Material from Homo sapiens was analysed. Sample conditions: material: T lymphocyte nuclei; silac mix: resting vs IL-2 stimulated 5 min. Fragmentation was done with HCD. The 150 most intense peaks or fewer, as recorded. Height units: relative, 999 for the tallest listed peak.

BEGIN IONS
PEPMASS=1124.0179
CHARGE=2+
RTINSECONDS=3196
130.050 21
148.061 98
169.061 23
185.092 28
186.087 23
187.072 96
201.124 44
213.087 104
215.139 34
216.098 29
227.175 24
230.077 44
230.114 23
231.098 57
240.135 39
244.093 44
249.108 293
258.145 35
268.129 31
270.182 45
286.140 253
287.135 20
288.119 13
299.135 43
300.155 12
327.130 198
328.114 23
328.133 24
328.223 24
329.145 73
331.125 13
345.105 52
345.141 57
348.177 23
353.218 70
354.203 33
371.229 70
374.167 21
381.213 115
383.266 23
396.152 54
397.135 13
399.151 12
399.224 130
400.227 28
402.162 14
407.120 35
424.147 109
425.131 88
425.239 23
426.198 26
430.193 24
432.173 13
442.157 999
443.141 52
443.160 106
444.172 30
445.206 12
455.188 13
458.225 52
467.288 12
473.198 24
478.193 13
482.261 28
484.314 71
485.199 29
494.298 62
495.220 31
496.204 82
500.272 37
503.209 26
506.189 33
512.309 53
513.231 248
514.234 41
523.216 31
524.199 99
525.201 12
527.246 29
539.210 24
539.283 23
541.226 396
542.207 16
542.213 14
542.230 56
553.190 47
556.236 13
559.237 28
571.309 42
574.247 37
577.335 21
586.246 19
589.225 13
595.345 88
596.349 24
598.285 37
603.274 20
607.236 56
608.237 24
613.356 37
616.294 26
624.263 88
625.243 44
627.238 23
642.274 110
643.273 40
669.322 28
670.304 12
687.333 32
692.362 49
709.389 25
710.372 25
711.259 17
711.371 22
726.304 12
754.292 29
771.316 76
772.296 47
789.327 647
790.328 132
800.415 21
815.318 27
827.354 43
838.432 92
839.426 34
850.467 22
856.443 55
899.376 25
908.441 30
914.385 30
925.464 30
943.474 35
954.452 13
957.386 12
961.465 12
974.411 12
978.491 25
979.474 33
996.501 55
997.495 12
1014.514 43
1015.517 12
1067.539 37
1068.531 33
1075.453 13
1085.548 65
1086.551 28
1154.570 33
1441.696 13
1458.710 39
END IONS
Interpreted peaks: y1 at 148.061; y2 at 249.108; y3 at 348.177; y7 at 789.327; y9 at 974.411; y10 at 1075.453; b2 at 187.072; b3 at 286.140; b4 at 399.224; b5 at 512.309; b6 at 613.356; b8 at 856.443; b9 at 943.474; b10 at 1014.514; b11 at 1085.548; b15 at 1458.710; y1-H2O at 130.050; y2-H2O at 231.098; y5-H2O at 559.237; y7-H2O at 771.316; y7-NH3 at 772.296; y8-H2O at 899.376; y9-NH3 at 957.386; b2-H2O at 169.061; b3-H2O at 268.129; b4-H2O at 381.213; b5-H2O at 494.298; b6-H2O at 595.345; b7-H2O at 709.389; b7-NH3 at 710.372; b8-H2O at 838.432; b9-H2O at 925.464; b10-H2O at 996.501; b11-H2O at 1067.539; b12-H2O at 1154.570; a3 at 258.145; a4 at 371.229; a5 at 484.314; internal-SAA at 230.114; internal-GVI at 270.182; internal-TGQ at 287.135; internal-ESA at 288.119; internal-PDN at 327.130; internal-ILT at 328.223; internal-NDV at 329.145; internal-NES at 331.125; internal-DND at 345.105; internal-TNE at 345.141; internal-STGQ at 374.167; internal-GVIL at 383.266; internal-NESA at 402.162; internal-NDVT at 430.193; internal-TNES at 432.173; internal-PDND at 442.157; internal-DNDV at 444.172; internal-QPDN at 455.188; internal-LTNE at 458.225; internal-PDNDV at 541.226; internal-PDNDVT at 642.274; internal-PDN M+1 at 328.133; b4 M+1 at 400.227; internal-PDND M+1 at 443.160; internal-PDNDV M+1 at 542.230; b6-H2O M+1 at 596.349; internal-PDNDVT M+1 at 643.273; b7-NH3 M+1 at 711.371; y7 M+1 at 790.328; b10 M+1 at 1015.517; b11 M+1 at 1086.551
Possible sequences:
- EGVILTNESAASTGQPDNDVTE: 0.99
Molecular formula: C91H147N25O41 | Share of listed intensity explained: 66% | Bond coverage: 15 of 21 | Species: Homo sapiens | Precursor neutral mass: 2246.021 Da | Order not shown by the fragments: E1-G2, N7-E8, G14-Q15, P16-D19